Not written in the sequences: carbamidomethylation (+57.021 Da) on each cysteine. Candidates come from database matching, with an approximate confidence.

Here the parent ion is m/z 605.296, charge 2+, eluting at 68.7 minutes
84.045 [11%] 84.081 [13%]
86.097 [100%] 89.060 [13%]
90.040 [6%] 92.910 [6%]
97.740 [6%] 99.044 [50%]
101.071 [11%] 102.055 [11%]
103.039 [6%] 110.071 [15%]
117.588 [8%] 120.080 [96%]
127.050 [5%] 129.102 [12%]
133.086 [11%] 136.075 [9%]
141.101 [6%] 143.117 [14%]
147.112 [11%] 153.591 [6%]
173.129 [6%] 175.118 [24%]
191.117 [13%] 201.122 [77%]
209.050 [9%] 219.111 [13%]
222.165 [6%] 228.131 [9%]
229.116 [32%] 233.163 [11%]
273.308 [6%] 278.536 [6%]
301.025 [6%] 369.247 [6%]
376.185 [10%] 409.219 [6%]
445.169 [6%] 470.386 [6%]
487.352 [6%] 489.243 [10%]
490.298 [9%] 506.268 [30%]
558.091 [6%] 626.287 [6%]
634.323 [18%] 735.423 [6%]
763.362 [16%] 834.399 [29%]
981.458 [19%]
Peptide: DLFAEQPFSR
ID confidence: high
Mods: none | Formula: C55H80N14O17 | Backbone bonds with an ion: 7 of 9 | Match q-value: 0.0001 | Protein match: Putative 37.6 kDa protein in cld 5'region (NITMOv2_4523, A0A0K2GJV1) | Position in protein: 75-84 | Protein's organism: Nitrospira moscoviensis | Order not shown by the fragments: D1-L2, F8-S9
Fragment ions:
y1: 175.118
y3: 409.219
y4: 506.268
y5: 634.323
y6: 763.362
y7: 834.399
y8: 981.458
b2: 229.116
b3: 376.185
y4-NH3: 489.243
a2: 201.122
FA-CO internal: 191.117
FA internal: 219.111
immonium E-H2O: 84.045
immonium L/I: 86.097
immonium Q: 101.071
immonium E: 102.055
immonium F: 120.080

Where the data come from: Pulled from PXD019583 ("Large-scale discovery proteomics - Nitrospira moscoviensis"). The sample under study is from Nitrospira moscoviensis. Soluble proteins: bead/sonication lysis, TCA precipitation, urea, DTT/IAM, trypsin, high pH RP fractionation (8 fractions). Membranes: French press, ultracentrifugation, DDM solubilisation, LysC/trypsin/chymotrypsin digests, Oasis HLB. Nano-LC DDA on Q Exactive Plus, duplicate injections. Sample details: run type: fraction series; strain: M-1; genome: NZ_CP011801.1; material: cells; medium: NOB mineral salts medium with nitrite; setting: membrane bioreactor, steady state; extract: soluble protein fraction, high pH reversed-phase fractionated; fraction: high pH fraction 4. The enzyme used for digestion was trypsin.